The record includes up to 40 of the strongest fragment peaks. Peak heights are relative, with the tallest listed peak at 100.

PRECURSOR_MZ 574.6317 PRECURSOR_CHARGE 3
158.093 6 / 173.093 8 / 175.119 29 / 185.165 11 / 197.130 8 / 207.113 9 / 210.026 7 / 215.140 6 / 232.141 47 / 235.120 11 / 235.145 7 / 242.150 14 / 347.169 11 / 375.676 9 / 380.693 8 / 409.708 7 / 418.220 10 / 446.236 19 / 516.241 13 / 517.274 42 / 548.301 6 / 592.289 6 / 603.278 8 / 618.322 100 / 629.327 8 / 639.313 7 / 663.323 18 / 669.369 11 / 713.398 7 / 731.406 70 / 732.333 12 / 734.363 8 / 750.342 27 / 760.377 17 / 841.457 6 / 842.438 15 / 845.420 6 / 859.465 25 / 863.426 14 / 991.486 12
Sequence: FSKDGSQLQLTAVDGR
Chance of being right: 99%
Modifications: none
Chemical formula: C73H120N22O26
Monoisotopic mass: 1720.8744 Da
Source protein: AAA+ ATPase domain-containing protein (CHLRE_12g485800v5, A8IL08)
Location: 150-165
Organism: Chlamydomonas reinhardtii
Precursor neutral mass: 1720.873 Da
Assigned peaks: 158.093: y1-NH3, 173.093: int(TA), 175.119: y1, 197.130: int(LT-H2O), 207.113: a2, 215.140: int(LT), 232.141: y2, 242.150: int(QL), 347.169: y3, 375.676: b7^2, 446.236: y4, 517.274: y5, 618.322: y6, 713.398: y7-H2O, 731.406: y7, 732.333: b7-H2O, 750.342: b7, 841.457: y8-H2O, 842.438: y8-NH3, 845.420: b8-H2O, 859.465: y8, 863.426: b8, 991.486: b9

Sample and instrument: The sample analysed here came from Chlamydomonas reinhardtii. Enzymatic digestion was performed using trypsin. The mass spectrometer used for acquisition was Orbitrap Exploris 480.